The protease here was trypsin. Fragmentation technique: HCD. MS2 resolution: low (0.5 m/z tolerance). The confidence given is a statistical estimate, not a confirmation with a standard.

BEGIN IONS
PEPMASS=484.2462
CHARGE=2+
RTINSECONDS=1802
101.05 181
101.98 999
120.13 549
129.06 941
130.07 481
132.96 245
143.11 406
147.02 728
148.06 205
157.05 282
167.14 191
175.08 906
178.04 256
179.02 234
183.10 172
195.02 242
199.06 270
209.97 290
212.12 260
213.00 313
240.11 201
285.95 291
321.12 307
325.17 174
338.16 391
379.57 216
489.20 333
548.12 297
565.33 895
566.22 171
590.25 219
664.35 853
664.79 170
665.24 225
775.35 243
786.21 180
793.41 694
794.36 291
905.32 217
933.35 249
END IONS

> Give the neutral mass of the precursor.
966.478 Da, i.e. (m/z − 1.00728) × 2.

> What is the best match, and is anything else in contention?
SSEVNLYR, probability 99%

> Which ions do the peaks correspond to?
147.02 a2; 157.05 b2-H2O or y1-H2O; 175.08 y1 or b2; 321.12 y2-NH3; 338.16 y2; 565.33 y4; 566.22 y4 isotope; 664.35 y5; 775.35 b7-H2O or y6-H2O; 793.41 y6; 794.36 y6 isotope